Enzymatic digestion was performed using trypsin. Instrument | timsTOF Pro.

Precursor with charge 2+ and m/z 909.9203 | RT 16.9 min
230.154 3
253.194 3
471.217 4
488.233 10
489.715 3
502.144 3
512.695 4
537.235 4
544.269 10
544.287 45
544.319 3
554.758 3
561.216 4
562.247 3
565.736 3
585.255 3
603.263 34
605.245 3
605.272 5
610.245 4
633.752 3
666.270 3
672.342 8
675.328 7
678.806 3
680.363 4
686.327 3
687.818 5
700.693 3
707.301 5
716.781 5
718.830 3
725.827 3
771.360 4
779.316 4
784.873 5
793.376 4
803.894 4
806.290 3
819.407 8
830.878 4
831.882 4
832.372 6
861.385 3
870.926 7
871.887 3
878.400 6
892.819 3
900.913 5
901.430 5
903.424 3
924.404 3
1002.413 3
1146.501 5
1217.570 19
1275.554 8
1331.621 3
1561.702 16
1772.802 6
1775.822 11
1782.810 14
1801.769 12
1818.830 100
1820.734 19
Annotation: [(230.15, "a_2"), (488.23, "b_4"), (544.29, "y_5"), (585.26, "b_5-H2O"), (603.26, "b_5"), (672.34, "y_6"), (771.36, "b_7"), (819.41, "y_7"), (831.88, "y_15 2+"), (900.91, "p-H2O 2+"), (1275.55, "b_11"), (1331.62, "y_12"), (1561.70, "y_14"), (1818.83, "p")]
Possible identities:
#1 (+57.02)-VTTEDPANDFQPNTGR: probable
Mods: carbamidomethylation on the N-terminus
Chemical formula: C75H115N23O30
Calculated mass: 1817.8180 Da
Intensity explained: 50%
Observed mass: 1817.826 Da